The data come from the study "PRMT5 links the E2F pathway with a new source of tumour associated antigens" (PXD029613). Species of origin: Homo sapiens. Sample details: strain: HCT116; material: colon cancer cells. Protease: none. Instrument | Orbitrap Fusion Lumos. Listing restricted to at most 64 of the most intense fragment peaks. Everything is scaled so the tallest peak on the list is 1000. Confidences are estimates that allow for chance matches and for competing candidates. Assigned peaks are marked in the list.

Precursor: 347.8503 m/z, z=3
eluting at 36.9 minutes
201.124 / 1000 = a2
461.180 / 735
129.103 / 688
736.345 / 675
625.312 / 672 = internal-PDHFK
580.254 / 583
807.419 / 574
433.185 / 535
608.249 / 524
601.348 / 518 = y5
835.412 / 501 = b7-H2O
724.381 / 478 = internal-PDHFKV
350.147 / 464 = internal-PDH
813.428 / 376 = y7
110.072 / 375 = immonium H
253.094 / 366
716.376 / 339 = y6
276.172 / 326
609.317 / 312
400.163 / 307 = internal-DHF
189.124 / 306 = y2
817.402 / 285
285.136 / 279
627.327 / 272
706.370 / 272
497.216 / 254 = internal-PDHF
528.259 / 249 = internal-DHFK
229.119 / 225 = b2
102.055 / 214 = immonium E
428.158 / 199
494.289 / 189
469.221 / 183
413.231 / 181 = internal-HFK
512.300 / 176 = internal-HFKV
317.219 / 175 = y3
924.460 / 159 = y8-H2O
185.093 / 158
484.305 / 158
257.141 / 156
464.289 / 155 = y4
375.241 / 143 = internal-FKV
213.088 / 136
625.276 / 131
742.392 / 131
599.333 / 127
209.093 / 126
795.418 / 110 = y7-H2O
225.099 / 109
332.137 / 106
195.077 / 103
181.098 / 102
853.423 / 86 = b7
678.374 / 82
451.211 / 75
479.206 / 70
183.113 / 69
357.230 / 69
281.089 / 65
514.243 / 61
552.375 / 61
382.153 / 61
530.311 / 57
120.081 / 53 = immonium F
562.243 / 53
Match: VEPDHFKVA
Probability correct: 0.99
Lower-ranked matches: none close
Mods: none; Molecular formula: C48H72N12O14; Error: -0.0 ppm; Share of listed intensity explained: 45%; Cleavages seen: 6 of 8; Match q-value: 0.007; Source protein: Galectin-3 (LGALS3, P17931); Position in protein: 204-212; Taxon: Homo sapiens; Precursor neutral mass: 1040.529 Da; Order not shown by the fragments: V1-E2, V8-A9